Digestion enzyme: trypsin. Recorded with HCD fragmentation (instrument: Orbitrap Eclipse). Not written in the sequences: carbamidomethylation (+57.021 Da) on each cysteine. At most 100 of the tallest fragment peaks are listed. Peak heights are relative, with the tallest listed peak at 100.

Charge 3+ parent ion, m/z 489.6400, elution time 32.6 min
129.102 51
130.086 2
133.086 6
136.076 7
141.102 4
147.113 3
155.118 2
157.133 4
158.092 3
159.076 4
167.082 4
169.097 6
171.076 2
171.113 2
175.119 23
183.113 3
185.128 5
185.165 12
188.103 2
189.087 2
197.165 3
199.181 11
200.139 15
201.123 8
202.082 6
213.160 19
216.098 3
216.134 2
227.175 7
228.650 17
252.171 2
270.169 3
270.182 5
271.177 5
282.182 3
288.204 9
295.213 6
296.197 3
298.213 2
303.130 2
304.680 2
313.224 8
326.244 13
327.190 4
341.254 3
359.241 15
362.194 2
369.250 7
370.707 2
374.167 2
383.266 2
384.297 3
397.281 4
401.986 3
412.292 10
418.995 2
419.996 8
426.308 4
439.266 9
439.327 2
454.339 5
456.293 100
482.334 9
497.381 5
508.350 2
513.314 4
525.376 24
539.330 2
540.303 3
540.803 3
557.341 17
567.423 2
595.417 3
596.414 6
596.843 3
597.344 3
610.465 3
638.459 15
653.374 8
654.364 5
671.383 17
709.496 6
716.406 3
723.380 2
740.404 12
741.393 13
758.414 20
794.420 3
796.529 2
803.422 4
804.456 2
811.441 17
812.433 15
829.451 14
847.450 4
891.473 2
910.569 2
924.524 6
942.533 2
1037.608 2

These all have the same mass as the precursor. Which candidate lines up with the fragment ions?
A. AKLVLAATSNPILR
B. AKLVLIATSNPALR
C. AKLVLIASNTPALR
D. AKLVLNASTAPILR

Option C: AKLVLIASNTPALR. In terms of matched b and y ions, the counts are 8 for A, 14 for B, 18 for C and 7 for D.

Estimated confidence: 98%
Labelled peaks: 175.119 [y1], 288.204 [y2], 359.241 [y3], 456.293 [y4], 228.650 [y4++], 557.341 [y5], 671.383 [y6], 758.414 [y7], 829.451 [y8], 942.533 [y9], 200.139 [b2], 313.224 [b3], 412.292 [b4], 525.376 [b5], 638.459 [b6], 709.496 [b7], 796.529 [b8], 910.569 [b9], 158.092 [y1-NH3], 271.177 [y2-NH3], 439.266 [y4-NH3], 539.330 [y5-H2O], 270.169 [y5-H2O++], 653.374 [y6-H2O], 327.190 [y6-H2O++], 740.404 [y7-H2O], 741.393 [y7-NH3], 370.707 [y7-H2O++], 811.441 [y8-H2O], 812.433 [y8-NH3], 924.524 [y9-H2O], 1037.608 [y10-H2O], 183.113 [b2-NH3], 295.213 [b3-H2O], 296.197 [b3-NH3], 508.350 [b5-NH3], 384.297 [a4], 497.381 [a5], 610.465 [a6], 141.102 [internal PA-CO], 157.133 [internal IA-CO], 159.076 [internal AS], 169.097 [internal PA], 185.128 [internal IA], 185.165 [internal LV-CO], 188.103 [internal NT-CO], 199.181 [internal LI-CO], 202.082 [internal SN], 213.160 [internal LV], 216.098 [internal NT], 227.175 [internal LI], 282.182 [internal PAL], 298.213 [internal LIA], 303.130 [internal SNT], 326.244 [internal LVL], 341.254 [internal KLV], 374.167 [internal ASNT], 397.281 [internal VLIA], 439.327 [internal LVLI], 454.339 [internal KLVL]